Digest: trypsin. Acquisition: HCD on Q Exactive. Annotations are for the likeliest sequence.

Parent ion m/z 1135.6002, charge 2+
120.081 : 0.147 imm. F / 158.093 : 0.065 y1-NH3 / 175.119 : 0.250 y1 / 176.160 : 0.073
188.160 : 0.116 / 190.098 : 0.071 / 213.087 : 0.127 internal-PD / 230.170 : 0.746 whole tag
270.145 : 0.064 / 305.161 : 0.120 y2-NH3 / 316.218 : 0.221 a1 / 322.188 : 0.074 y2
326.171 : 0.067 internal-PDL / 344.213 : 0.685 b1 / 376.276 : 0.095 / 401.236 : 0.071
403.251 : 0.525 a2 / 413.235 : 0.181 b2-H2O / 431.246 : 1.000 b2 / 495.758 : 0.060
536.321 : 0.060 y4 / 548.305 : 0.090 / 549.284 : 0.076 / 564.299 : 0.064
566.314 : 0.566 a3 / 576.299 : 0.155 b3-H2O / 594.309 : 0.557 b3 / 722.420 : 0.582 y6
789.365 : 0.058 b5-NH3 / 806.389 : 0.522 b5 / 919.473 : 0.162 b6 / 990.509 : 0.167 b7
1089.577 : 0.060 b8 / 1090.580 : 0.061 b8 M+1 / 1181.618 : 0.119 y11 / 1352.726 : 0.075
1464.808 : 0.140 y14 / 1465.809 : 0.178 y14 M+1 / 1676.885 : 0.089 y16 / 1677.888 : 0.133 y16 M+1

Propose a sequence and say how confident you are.
[+229.1629]-NSYPDLAVGSLSDSVTIFR
Estimated confidence: 0.99

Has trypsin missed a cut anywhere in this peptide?
None.

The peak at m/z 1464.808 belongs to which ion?
m/z 1464.808 is y14: the last 14 residues (LAVGSLSDSVTIFR), charge 1+.

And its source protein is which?
Integrin alpha-6 (Itga6, Q61739), residues 445 to 463 (other genes whose proteins hold it: 1).

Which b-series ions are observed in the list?
b1, b2, b3, b5, b6, b7 and b8.